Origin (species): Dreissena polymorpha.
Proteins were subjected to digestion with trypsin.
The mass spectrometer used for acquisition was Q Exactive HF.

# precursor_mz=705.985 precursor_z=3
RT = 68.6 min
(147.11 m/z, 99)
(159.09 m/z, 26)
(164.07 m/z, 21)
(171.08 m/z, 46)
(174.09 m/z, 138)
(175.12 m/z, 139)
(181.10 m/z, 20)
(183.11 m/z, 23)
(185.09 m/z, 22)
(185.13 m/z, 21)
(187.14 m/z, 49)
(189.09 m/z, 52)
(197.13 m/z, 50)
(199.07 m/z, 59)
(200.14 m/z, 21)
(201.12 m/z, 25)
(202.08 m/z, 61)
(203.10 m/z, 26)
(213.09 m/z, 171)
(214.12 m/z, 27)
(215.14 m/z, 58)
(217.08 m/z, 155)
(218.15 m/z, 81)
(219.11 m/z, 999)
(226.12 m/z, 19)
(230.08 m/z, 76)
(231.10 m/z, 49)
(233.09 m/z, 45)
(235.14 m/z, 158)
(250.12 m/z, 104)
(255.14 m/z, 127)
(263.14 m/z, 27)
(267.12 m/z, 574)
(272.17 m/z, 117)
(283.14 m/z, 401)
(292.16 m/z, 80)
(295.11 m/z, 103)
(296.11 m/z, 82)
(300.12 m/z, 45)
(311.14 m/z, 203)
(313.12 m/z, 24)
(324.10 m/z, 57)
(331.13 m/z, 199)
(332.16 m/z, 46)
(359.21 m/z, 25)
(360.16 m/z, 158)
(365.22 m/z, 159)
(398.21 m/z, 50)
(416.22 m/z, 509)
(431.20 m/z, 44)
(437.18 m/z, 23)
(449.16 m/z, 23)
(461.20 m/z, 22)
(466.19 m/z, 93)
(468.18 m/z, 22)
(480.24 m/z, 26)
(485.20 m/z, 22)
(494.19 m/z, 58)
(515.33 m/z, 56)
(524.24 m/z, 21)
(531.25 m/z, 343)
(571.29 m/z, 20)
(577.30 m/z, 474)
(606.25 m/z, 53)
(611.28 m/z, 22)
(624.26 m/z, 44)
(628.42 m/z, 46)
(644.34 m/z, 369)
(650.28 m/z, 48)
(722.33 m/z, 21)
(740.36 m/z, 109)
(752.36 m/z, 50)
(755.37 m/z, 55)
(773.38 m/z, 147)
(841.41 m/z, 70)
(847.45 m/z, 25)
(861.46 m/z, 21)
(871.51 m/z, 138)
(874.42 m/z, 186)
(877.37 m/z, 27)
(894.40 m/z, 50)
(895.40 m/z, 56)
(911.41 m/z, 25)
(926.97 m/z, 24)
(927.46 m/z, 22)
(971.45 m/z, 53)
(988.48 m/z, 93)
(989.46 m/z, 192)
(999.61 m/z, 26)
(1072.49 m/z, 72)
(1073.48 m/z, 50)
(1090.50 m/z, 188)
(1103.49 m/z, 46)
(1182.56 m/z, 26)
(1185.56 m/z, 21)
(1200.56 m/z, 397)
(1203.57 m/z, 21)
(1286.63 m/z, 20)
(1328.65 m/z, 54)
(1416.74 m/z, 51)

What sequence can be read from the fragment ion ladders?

The precursor at m/z 705.985 with charge 3+ has a neutral mass of 2114.933 Da.

For the y series, read from the C-terminus and start from water plus a proton (19.018):
y1 147.11: +128.09 = K
y2 218.15: +71.04 = A
y3 365.22: +147.07 = F
y4 480.24: +115.02 = D
y5 577.30: +97.06 = P
y6 740.36: +163.06 = Y
y7 841.41: +101.05 = T
y8 988.48: +147.07 = F
y9 1103.49: +115.01 = D
y10 1200.56: +97.07 = P
y11 1328.65: +128.09 = K
Last y -> MH+ (whole peptide): 787.29 = residues not identified by this step

These steps get as far as (787.29 Da)KPDFTYPDFAK, leaving the gaps open.

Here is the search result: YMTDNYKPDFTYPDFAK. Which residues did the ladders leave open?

787.29 = YMTDNY (calculated 787.285)
Whole peptide: calculated 2114.930 Da, measured 2114.933.

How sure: firm, 99%
Assignments: y1 147.11; y3 2+ 183.11; y2-H2O 200.14; y2-NH3 201.12; y2 218.15; a2 267.12; b2 295.11; int. TDN-H2O 313.12; int. TDN 331.13; int. PDF 360.16; y3 365.22; int. PDFT 461.20; y4 480.24; int. TDNY 494.19; y5 577.30; int. PDFTY 624.26; y6 740.36; y7 841.41; y15 2+ 911.41; y8-NH3 971.45; y8 988.48; y9 1103.49; y10-H2O 1182.56; y10 1200.56; y11 1328.65
Likely interfering peptide: FYVNSEATLTDTELDGSPR [z=3] - y1 175.12; y2 272.17; b2 311.14; y3 359.21; y4 416.22; y5 531.25; b5 611.28; y6 644.34; y7 773.38; y8 874.42; y9 989.46; y10 1090.50